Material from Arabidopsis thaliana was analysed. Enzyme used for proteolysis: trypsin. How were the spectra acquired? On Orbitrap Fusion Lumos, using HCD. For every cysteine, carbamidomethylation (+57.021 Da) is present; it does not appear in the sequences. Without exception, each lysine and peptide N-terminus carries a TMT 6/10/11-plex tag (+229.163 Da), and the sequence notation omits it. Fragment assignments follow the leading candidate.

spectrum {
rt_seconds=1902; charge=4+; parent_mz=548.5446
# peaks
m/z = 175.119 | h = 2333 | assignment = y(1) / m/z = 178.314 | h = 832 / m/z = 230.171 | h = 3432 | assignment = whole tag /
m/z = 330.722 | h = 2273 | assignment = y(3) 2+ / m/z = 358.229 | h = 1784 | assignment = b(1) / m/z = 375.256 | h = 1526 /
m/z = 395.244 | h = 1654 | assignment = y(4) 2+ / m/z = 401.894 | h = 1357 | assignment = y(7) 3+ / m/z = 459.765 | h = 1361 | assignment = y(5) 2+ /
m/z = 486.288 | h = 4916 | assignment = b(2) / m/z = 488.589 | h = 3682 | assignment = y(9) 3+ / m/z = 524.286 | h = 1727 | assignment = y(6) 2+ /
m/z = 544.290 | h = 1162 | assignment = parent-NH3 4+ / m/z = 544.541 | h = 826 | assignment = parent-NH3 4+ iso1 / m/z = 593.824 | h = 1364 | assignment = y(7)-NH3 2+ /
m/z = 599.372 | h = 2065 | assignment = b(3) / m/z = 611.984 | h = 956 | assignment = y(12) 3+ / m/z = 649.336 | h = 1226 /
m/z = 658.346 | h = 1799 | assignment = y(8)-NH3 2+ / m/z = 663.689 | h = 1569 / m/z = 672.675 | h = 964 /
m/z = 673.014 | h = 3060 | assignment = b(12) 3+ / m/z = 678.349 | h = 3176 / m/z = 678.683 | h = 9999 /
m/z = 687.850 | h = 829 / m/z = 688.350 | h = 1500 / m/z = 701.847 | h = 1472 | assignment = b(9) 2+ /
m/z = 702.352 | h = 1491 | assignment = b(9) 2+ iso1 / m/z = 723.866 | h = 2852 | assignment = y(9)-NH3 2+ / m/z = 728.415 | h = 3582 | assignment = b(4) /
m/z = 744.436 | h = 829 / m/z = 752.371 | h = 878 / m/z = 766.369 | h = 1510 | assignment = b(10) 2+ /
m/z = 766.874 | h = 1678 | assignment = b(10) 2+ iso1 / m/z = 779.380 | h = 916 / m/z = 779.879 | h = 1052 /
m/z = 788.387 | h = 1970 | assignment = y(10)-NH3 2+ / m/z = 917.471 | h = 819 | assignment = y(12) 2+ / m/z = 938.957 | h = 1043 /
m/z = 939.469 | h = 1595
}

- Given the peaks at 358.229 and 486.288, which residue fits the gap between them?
  A residue mass of 128.059, that of glutamine (Q), matches the observed gap of 128.059.

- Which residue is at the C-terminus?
  R, that is, arginine.

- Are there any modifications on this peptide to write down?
  None.

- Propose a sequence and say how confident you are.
  QQLEMEREEEQKR - 0.99

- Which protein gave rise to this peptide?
  Eukaryotic translation initiation factor 3 subunit A (TIF3A1, Q9LD55), residues 581 to 593; number of other genes with the same peptide: 3.

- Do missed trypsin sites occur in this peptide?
  After R7 and K12; 2 in total.

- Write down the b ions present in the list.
  b1, b2, b3, b4, b9, b10 and b12.